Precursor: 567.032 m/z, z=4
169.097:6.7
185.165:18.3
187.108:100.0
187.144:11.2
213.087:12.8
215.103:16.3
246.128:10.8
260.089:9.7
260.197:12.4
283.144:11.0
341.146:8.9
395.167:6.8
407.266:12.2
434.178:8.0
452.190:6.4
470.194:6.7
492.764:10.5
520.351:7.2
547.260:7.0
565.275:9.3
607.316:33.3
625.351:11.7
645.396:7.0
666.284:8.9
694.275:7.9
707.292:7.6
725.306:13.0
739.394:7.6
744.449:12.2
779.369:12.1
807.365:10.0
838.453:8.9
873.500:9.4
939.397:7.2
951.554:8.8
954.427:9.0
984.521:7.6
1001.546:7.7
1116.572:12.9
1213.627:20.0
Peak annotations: a2 187.108, internal PD 213.087, b2 215.103, y2 260.197, internal PDQ 341.146, internal EQH 395.167, y3 407.266, internal EQHG 452.190, y8-NH3++ 492.764, y4 520.351, y10++ 607.316, b6 666.284, y6 744.449, b7 779.369, b8 939.397, y8-NH3 984.521, y8 1001.546, y9 1116.572, y10 1213.627
Leading candidate: DVEQHGIC[+57.0215]LPDQESHLFLK
Assignment confidence: very high, 99%
Molecular formula: C99H153N27O32S
Calculated monoisotopic mass: 2264.0896 Da
Backbone bonds with an ion: 11 of 18
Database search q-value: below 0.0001
Observed mass: 2264.099 Da

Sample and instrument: Protease for the digest: trypsin. Fragmentation used: HCD.